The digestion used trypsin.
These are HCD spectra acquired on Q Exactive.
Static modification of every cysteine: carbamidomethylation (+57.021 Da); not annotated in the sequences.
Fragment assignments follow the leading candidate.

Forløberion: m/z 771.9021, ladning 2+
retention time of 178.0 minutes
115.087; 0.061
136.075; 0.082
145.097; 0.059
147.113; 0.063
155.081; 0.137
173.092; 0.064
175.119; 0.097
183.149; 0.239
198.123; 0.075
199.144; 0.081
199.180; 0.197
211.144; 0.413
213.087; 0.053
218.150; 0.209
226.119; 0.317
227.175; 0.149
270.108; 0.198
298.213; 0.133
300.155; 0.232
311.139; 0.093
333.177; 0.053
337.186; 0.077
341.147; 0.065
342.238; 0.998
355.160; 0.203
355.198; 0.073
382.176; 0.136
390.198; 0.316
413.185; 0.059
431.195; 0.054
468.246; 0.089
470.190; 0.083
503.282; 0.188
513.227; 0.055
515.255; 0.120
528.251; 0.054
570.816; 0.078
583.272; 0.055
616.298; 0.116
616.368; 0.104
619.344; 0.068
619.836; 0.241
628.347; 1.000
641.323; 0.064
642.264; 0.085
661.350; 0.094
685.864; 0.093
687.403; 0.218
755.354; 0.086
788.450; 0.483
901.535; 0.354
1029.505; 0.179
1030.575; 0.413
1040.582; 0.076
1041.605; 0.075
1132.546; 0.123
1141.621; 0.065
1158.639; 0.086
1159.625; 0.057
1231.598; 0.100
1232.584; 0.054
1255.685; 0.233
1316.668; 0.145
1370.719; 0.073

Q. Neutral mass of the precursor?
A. 1541.790 Da = 2 × (m/z − 1.00728).

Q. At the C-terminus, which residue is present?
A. K, lysine.

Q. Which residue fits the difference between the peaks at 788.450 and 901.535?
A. The spacing of 113.085 matches leucine or isoleucine (L/I), whose residue mass is 113.084.

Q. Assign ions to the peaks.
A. 147.113 y1, 218.150 y2, 333.177 y3, 390.198 y4, 503.282 y5, 616.368 y6, 687.403 y7, 788.450 y8, 901.535 y9, 1030.575 y10, 1158.639 y11, 1255.685 y12, 628.347 y12²⁺, 1370.719 y13, 685.864 y13²⁺, 173.092 b2, 513.227 b5, 755.354 b7, 1141.621 y11-NH3, 570.816 y11-H2O²⁺, 619.344 y12-H2O²⁺, 619.836 y12-NH3²⁺, 155.081 b2-H2O, 270.108 b3-H2O, 145.097 a2, 198.123 int PQ-CO, 213.087 int DP, 226.119 int PQ, 341.147 int DPQ, 355.160 int PQE, 468.246 int PQEL, 470.190 int DPQE

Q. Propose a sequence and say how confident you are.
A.
* ATDPQELTALIGDAK 0.99
Apparently also in the isolation window: LIALDDLQGLDQTK (2+, m/z 771.92): 227.175 b2, 298.213 b3, 661.350 y6, 1132.546 y10, 1316.668 y12